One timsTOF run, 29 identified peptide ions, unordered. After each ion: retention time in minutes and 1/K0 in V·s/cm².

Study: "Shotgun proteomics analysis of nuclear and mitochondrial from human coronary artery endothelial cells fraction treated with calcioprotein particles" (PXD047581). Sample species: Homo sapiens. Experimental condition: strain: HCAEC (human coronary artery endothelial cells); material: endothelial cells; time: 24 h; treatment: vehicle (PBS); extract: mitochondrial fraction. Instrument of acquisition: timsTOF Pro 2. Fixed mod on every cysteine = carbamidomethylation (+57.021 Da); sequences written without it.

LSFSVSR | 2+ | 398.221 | 20.0 min | 0.744
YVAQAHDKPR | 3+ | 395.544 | 7.6 min | 0.722
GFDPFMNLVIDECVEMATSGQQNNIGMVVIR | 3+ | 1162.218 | 53.7 min | 1.110
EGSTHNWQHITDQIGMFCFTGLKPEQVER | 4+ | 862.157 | 43.0 min | 0.933
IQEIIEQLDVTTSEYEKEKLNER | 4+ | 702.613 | 38.4 min | 0.915
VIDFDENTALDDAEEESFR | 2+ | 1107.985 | 41.6 min | 1.186
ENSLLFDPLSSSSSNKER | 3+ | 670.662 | 34.4 min | 0.881
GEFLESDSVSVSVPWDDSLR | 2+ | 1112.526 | 47.2 min | 1.208
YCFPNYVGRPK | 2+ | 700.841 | 21.7 min | 0.994
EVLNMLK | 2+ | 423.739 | 24.9 min | 0.775
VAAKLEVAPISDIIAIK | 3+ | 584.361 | 44.4 min | 0.898
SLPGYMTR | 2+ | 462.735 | 17.5 min | 0.807
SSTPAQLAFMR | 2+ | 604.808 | 29.2 min | 0.902
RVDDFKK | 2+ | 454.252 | 7.7 min | 0.810
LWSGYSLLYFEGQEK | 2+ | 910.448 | 46.9 min | 1.112
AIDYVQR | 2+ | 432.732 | 12.5 min | 0.774
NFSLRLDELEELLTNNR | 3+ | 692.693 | 51.4 min | 0.870
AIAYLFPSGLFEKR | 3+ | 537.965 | 45.0 min | 0.879
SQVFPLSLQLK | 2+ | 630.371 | 43.6 min | 0.933
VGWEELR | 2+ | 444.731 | 23.3 min | 0.803
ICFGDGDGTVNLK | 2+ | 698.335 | 28.5 min | 0.971
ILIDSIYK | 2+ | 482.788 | 31.4 min | 0.821
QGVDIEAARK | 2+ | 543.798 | 17.3 min | 0.869
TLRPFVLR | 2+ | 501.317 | 23.3 min | 0.873
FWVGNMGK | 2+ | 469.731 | 25.7 min | 0.808
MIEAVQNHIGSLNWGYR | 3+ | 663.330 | 35.3 min | 0.855
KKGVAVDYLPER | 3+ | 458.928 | 14.6 min | 0.754
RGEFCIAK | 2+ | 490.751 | 11.4 min | 0.821
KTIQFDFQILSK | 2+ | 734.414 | 38.5 min | 1.032